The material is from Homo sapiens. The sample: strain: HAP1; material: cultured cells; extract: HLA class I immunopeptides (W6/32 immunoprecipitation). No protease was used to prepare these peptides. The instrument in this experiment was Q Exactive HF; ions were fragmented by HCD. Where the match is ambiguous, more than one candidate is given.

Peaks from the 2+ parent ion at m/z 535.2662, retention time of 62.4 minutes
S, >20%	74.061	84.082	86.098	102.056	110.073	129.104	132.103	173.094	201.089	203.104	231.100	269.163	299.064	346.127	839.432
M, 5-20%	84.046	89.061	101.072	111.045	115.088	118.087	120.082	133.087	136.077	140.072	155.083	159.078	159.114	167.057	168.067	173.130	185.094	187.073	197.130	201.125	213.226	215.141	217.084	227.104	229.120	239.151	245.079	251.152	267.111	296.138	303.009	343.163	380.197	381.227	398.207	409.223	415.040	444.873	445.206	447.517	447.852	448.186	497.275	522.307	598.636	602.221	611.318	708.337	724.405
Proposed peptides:
1. TEDLNVEHL (0.99)
Calculated mass: 1068.5088 Da
Share of listed intensity explained: 54%
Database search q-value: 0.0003
Protein's organism: Homo sapiens
Order not fixed by the main ion series: T1-E2
Peak labels: {"74.061": "a1+", "84.046": "Imm-E-H2O", "86.098": "Imm-L/I", "102.056": "Imm-E", "110.073": "Imm-H", "132.103": "y1+", "201.125": "int(DL-CO)", "203.104": "a2+", "217.084": "int(ED-CO)", "229.120": "int(DL)", "231.100": "b2+", "245.079": "int(ED)", "251.152": "y2-H2O+", "267.111": "int(EH)", "269.163": "y2+", "343.163": "int(DLN)", "346.127": "b3+", "380.197": "y3-H2O+", "398.207": "y3+", "497.275": "y4+", "611.318": "y5+", "724.405": "y6+", "839.432": "y7+"}